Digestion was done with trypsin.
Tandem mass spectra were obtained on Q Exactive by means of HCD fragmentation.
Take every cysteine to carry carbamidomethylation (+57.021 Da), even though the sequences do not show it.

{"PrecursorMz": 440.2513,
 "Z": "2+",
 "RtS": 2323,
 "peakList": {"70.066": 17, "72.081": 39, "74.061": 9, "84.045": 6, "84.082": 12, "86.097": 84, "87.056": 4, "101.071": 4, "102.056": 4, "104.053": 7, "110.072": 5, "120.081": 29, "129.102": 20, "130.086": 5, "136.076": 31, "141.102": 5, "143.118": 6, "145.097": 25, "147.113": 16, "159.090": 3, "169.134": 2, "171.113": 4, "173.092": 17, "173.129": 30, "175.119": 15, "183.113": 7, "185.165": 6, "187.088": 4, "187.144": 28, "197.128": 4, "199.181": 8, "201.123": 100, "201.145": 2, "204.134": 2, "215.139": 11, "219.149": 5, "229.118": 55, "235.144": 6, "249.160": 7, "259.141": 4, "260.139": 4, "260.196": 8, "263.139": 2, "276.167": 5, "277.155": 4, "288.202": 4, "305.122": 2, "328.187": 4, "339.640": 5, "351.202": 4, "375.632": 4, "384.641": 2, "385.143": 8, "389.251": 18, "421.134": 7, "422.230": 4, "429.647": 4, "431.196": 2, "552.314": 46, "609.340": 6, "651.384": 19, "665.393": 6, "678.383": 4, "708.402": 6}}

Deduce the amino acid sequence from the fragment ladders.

The neutral mass of the precursor (m/z 440.2513, 2+) is 878.488 Da.

Series: y; read from: C-terminus; start: water plus a proton (19.018):
y1 175.119: +156.101 = R
y2 276.167: +101.048 = T
y3 389.251: +113.084 = L/I
y4 552.314: +163.063 = Y
y5 651.384: +99.070 = V
How far from the last y ion to MH+? 228.11 = possibly D + L/I, or E + V, or M + P (order not shown)

Here is the b series, read from the N-terminus and starting from a proton (1.007):
b2 229.118: +228.111 = possibly D + L/I, or E + V, or M + P (order not shown)
b3 328.187: +99.069 = V

Putting the steps together: <228.111>VYLTR. This is not a full sequence. L = Leu or Ile.

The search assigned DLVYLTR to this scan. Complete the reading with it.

The gap of 228.111 is DL, calculated 228.111.
Its calculated mass is 878.486 Da, and the precursor gives 878.488.

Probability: 0.98
Ion assignments: 72.081: imm(V), 74.061: imm(T), 86.097: imm(L/I), 136.076: imm(Y), 175.119: y1, 187.144: LT-CO internal, 197.128: LT-H2O internal, 201.123: a2, 215.139: LT internal, 229.118: b2, 235.144: VY-CO internal, 249.160: YL-CO internal, 259.141: y2-NH3, 263.139: VY internal, 276.167: y2, 277.155: YL internal, 328.187: b3, 389.251: y3, 552.314: y4, 651.384: y5